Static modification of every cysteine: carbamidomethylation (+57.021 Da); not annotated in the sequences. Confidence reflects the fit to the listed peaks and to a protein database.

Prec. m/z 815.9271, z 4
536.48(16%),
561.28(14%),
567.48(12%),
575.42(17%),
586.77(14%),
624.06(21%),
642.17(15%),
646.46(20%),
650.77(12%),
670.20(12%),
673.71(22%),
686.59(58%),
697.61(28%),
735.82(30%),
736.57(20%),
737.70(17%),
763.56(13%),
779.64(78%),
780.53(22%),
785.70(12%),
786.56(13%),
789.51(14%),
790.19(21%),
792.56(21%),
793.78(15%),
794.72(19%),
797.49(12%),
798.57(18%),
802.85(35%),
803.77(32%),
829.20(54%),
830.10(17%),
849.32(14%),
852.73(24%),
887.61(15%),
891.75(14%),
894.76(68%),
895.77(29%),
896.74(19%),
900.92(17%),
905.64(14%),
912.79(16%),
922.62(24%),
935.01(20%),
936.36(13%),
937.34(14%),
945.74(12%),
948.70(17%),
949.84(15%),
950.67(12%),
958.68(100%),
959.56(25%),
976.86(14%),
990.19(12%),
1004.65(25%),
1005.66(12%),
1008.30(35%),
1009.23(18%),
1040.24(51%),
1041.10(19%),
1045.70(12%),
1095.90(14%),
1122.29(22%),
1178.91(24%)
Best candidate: LHLNTNVILDLVQMVSVAQTGCHGVGIDTR
Match confidence: very high
Also possible: none close
Modified residues: only the fixed ones
Molecular formula: C139H234N42O44S2
Calculated monoisotopic mass: 3259.6806 Da
Precursor error: -0.4 ppm
Share of listed intensity explained: 41%
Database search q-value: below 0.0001
Neutral mass: 3259.679 Da
Stretches of unproven order: L1-V7, S16-V17, A18-T20, G21-V25, G26-R30
Fragment ions:
536.48(16%) "n/a",
561.28(14%) "y5",
567.48(12%) "b10^2",
575.42(17%) "n/a",
586.77(14%) "n/a",
624.06(21%) "b11^2",
642.17(15%) "n/a",
646.46(20%) "n/a",
650.77(12%) "n/a",
670.20(12%) "n/a",
673.71(22%) "n/a",
686.59(58%) "y13^2",
697.61(28%) "n/a",
735.82(30%) "n/a",
736.57(20%) "n/a",
737.70(17%) "n/a",
763.56(13%) "n/a",
779.64(78%) "y15^2",
780.53(22%) "n/a",
785.70(12%) "n/a",
786.56(13%) "n/a",
789.51(14%) "n/a",
790.19(21%) "n/a",
792.56(21%) "b7",
793.78(15%) "n/a",
794.72(19%) "n/a",
797.49(12%) "n/a",
798.57(18%) "n/a",
802.85(35%) "b14^2",
803.77(32%) "n/a",
829.20(54%) "y16^2",
830.10(17%) "n/a",
849.32(14%) "n/a",
852.73(24%) "b15^2",
887.61(15%) "n/a",
891.75(14%) "n/a",
894.76(68%) "y17^2",
895.77(29%) "n/a",
896.74(19%) "n/a",
900.92(17%) "n/a",
905.64(14%) "b8",
912.79(16%) "n/a",
922.62(24%) "n/a",
935.01(20%) "n/a",
936.36(13%) "n/a",
937.34(14%) "n/a",
945.74(12%) "b17^2",
948.70(17%) "n/a",
949.84(15%) "n/a",
950.67(12%) "n/a",
958.68(100%) "y18^2",
959.56(25%) "n/a",
976.86(14%) "n/a",
990.19(12%) "n/a",
1004.65(25%) "n/a",
1005.66(12%) "n/a",
1008.30(35%) "y19^2",
1009.23(18%) "n/a",
1040.24(51%) "n/a",
1041.10(19%) "n/a",
1045.70(12%) "n/a",
1095.90(14%) "b20^2",
1122.29(22%) "y21^2",
1178.91(24%) "y22^2"

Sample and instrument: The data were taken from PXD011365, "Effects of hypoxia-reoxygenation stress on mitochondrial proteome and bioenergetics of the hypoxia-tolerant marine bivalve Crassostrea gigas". In terms of species, the sample is from Magallana gigas. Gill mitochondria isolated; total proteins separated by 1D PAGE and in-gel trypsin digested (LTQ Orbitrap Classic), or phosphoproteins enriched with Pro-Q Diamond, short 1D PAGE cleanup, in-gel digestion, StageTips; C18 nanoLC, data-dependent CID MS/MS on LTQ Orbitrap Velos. Recorded for this sample: material: gill mitochondria; extract: phosphoprotein-enriched mitochondrial proteins. The protease here was trypsin. Expect fragment mass errors of up to 0.5 m/z.